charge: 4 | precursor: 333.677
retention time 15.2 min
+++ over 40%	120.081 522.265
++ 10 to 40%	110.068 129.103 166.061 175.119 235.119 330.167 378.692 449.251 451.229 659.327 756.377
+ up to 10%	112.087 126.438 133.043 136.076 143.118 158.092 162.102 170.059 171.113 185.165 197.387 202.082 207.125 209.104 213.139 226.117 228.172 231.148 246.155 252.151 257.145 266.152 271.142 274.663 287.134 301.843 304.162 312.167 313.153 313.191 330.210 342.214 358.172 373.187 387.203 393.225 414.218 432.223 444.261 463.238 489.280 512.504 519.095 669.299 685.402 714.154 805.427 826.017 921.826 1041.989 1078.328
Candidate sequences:
1. VKNSFPHAFER - almost certain, 99%
PTMs: none | Calculated mass: 1330.6782 Da | Share of listed intensity explained: 69% | Organism: Sordaria macrospora | Neutral mass: 1330.679 Da
Identified fragments: immonium H = 110.068, immonium R-NH3 = 112.087, immonium F = 120.081, y1-NH3 = 158.092, y1 = 175.119, internal NS = 202.082, internal PH-CO = 207.125, internal HA = 209.104, y3(2+) = 226.117, b2 = 228.172, internal PH = 235.119, y2-NH3 = 287.134, y2 = 304.162, y5(2+) = 330.167, b3 = 342.214, y6(2+) = 378.692, b8-H2O(2+) = 432.223, y3 = 451.229, y4 = 522.265, y5 = 659.327, y6 = 756.377

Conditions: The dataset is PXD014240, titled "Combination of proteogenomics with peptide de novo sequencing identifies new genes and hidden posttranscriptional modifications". Sample organism: Sordaria macrospora. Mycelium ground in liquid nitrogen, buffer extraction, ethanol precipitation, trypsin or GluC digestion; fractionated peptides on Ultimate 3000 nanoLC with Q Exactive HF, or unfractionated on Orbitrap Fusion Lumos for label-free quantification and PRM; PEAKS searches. Peptides were generated by digestion with trypsin.